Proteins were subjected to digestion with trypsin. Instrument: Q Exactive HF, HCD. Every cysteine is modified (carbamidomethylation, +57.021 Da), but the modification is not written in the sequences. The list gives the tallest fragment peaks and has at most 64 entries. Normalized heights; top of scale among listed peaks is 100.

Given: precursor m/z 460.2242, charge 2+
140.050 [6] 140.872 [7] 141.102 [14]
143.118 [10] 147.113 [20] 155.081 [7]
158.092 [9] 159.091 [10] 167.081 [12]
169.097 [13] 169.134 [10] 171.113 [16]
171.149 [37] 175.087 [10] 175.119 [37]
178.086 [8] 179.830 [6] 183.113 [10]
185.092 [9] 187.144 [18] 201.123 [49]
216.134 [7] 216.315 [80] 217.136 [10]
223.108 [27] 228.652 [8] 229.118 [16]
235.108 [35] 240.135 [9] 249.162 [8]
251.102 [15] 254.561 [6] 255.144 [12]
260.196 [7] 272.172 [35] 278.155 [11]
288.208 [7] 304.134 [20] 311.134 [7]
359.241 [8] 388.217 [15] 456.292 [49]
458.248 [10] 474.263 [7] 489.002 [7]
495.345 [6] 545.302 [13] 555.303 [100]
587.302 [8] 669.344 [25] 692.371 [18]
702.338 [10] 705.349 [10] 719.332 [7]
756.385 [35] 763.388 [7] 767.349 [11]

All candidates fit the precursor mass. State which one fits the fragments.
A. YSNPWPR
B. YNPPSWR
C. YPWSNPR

Option A, YSNPWPR.

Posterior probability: 99%
Assigned peaks:
555.303 → y4
175.119 → y1
756.385 → y6
272.172 → y2
223.108 → a2
669.344 → y5
251.102 → b2
255.144 → y2-17
278.155 → y4^2
159.091 → immonium W
458.248 → y3
158.092 → y1-17